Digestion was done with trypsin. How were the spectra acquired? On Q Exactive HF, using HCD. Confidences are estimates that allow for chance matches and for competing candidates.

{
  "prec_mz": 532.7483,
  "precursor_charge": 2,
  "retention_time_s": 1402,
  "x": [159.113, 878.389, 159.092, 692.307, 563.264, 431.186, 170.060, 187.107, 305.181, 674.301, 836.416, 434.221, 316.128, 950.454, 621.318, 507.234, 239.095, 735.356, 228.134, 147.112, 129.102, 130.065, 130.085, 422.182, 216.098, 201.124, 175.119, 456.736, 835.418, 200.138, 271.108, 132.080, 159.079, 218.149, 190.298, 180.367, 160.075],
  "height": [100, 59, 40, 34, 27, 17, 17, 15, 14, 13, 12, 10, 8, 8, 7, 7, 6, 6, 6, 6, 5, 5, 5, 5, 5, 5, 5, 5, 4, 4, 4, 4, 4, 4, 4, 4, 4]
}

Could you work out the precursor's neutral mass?
1063.482 Da, i.e. (m/z − 1.00728) × 2.

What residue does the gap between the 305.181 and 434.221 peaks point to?
Gap 129.040: glutamate (E), residue mass 129.043.

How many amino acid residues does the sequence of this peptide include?
Residues: 9.

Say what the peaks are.
147.112,y1 +K
218.149,y2 +A
305.181,y3 +S
434.221,y4 +E
563.264,y5 +E
692.307,y6 +E
878.389,y7 +W
187.107,b2 +SV
129.102,y1-H2O
130.085,y1-NH3
200.138,y2-H2O
201.124,y2-NH3
674.301,y6-H2O
431.186,y7-NH3²⁺
159.113,a2
316.128,WE internal
159.092,imm. W

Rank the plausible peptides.
SVWEEESAK
Conf.: secure

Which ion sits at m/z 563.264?
The peak at m/z 563.264 is assigned to y5, which represents the last 5 residues (EESAK), charge 1+.

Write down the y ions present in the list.
y1, y2, y3, y4, y5, y6 and y7.

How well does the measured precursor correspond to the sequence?
-0.1 ppm, based on a calculated m/z of 532.7484.